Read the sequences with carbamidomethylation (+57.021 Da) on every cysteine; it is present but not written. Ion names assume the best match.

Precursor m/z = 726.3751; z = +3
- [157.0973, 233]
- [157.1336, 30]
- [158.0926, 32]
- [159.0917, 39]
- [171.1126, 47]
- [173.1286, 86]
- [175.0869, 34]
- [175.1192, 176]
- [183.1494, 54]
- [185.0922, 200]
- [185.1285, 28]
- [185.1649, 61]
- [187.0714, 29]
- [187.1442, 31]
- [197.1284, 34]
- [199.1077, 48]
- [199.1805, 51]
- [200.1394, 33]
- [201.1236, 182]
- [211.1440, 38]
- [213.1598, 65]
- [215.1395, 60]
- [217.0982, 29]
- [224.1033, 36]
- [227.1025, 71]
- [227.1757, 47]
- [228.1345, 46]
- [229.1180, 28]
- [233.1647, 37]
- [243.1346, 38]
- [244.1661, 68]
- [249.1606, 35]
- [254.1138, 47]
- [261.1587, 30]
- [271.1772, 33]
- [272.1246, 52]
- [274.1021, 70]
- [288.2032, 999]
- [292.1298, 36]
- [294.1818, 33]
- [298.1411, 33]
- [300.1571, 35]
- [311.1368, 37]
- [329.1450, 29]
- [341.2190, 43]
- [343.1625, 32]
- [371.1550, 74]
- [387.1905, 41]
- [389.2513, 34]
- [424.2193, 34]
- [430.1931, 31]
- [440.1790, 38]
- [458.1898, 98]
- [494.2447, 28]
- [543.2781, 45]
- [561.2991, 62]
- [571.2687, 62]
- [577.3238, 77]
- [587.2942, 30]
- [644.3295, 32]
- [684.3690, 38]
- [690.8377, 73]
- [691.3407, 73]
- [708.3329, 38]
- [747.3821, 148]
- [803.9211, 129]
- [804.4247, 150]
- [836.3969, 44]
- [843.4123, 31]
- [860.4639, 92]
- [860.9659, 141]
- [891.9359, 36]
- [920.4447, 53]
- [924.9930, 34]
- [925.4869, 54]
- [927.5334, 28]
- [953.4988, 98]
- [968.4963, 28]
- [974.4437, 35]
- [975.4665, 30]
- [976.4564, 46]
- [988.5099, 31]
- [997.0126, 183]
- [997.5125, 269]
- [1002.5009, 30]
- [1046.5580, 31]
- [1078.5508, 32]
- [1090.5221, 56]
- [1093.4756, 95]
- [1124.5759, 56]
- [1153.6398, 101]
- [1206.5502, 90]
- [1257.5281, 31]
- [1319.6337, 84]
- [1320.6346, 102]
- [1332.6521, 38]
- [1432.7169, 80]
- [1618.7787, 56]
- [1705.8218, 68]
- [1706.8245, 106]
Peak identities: a2+ at 157.0973 | y1-NH3+ at 158.0926 | W immonium at 159.0917 | LG internal at 171.1126 | y1+ at 175.1192 | b2+ at 185.0922 | GE internal at 187.0714 | II-CO internal at 199.1805 | DL-CO internal at 201.1236 | EI-CO internal at 215.1395 | II internal at 227.1757 | LGG internal at 228.1345 | DL internal at 229.1180 | EI internal at 243.1346 | b3-H2O+ at 254.1138 | y2-NH3+ at 271.1772 | b3+ at 272.1246 | SGE internal at 274.1021 | y2+ at 288.2032 | GEI internal at 300.1571 | b4-H2O+ at 311.1368 | b4+ at 329.1450 | ILGG internal at 341.2190 | PSGE internal at 371.1550 | SGEI internal at 387.1905 | a5+ at 430.1931 | b5-H2O+ at 440.1790 | b5+ at 458.1898 | a6+ at 543.2781 | b6+ at 571.2687 | y4-H2O+ at 587.2942 | y11++ at 690.8377 | y11++ isotope at 691.3407 | y12++ at 747.3821 | y13++ at 803.9211 | y13++ isotope at 804.4247 | y14++ at 860.4639 | y14++ isotope at 860.9659 | y15++ at 924.9930 | y15++ isotope at 925.4869 | y16++ at 953.4988 | y17++ at 997.0126 | y17++ isotope at 997.5125
Peptide: SPSGEIILGGETQRFW(+15.99)DLR
Confidence: toss-up, 50%
Precursor neutral mass: 2176.103 Da

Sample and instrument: Proteins were subjected to digestion with trypsin. Mass spectrometer used: Q Exactive.